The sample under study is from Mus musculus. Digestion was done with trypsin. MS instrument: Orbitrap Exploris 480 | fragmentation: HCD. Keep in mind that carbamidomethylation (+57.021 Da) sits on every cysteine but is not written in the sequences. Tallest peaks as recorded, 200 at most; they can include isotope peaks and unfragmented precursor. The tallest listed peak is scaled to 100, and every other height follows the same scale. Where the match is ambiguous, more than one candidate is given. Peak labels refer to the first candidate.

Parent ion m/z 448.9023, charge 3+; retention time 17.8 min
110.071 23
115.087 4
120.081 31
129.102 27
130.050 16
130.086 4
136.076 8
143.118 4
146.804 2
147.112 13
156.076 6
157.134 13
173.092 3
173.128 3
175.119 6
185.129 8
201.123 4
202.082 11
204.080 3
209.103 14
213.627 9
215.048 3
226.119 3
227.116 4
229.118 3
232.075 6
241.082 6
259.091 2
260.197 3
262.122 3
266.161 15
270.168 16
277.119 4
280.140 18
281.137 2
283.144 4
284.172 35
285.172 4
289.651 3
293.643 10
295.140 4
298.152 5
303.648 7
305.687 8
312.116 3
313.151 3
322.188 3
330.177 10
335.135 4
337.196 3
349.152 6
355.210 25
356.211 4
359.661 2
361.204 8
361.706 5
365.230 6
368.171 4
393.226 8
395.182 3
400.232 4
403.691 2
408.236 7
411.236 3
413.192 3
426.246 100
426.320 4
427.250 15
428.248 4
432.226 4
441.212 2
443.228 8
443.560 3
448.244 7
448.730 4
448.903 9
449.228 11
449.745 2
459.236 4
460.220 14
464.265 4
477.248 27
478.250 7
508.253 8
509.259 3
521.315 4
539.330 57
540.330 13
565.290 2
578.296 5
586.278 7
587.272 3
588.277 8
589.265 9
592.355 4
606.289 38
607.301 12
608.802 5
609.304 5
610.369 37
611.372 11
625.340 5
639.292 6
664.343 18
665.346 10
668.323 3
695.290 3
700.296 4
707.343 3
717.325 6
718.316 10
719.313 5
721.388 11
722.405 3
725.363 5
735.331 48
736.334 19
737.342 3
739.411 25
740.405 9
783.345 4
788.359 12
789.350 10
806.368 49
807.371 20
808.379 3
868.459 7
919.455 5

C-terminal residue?
K, lysine.

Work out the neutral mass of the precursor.
Neutral mass: 1343.685 Da; formula: (m/z − 1.00728) × 3.

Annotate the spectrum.
147.11 y_1 +K, 284.17 y_2 +H, 355.21 y_3 +A, 426.25 y_4 +A, 213.63 y_4 2+, 539.33 y_5 +L, 270.17 y_5 2+, 610.37 y_6 +A, 305.69 y_6 2+, 739.41 y_7 +E, 868.46 y_8 +E, 565.29 y_10 2+ +NF, 608.80 y_11 2+ +S, 330.18 b_3 +KSN, 477.25 b_4 +F, 606.29 b_5 +E, 303.65 b_5 2+, 735.33 b_6 +E, 368.17 b_6 2+, 806.37 b_7 +A, 403.69 b_7 2+, 919.46 b_8 +L, 129.10 y_1-H2O, 130.09 y_1-NH3, 266.16 y_2-H2O, 337.20 y_3-H2O, 408.24 y_4-H2O, 361.20 y_7-H2O 2+, 313.15 b_3-NH3, 459.24 b_4-H2O, 460.22 b_4-NH3, 588.28 b_5-H2O, 589.27 b_5-NH3, 717.33 b_6-H2O, 359.66 b_6-NH3 2+, 788.36 b_7-H2O, 789.35 b_7-NH3, 578.30 a_5, 443.23 precursor-NH3 3+, 448.90 precursor 3+, 157.13 internal AL-CO, 185.13 internal AL, 202.08 internal SN, 209.10 internal AH, 241.08 internal EE-H2O, 259.09 internal EE, 277.12 internal FE, 280.14 internal AAH, 349.15 internal SNF, 393.23 internal LAAH, 110.07 immonium H, 120.08 immonium F, 356.21 y_3 13C, 361.71 y_7-H2O 2+ 13C, 427.25 y_4 13C, 443.56 precursor-NH3 3+ 13C, 478.25 b_4 13C, 540.33 y_5 13C, 609.30 y_11 2+ 13C, 611.37 y_6 13C, 736.33 b_6 13C, 737.34 b_6 13C2, 807.37 b_7 13C, 808.38 b_7 13C2

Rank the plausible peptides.
KSNFEEALAAHK 99%

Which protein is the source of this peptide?
Protein disulfide-isomerase (P4hb, P09103), residues 33 to 44.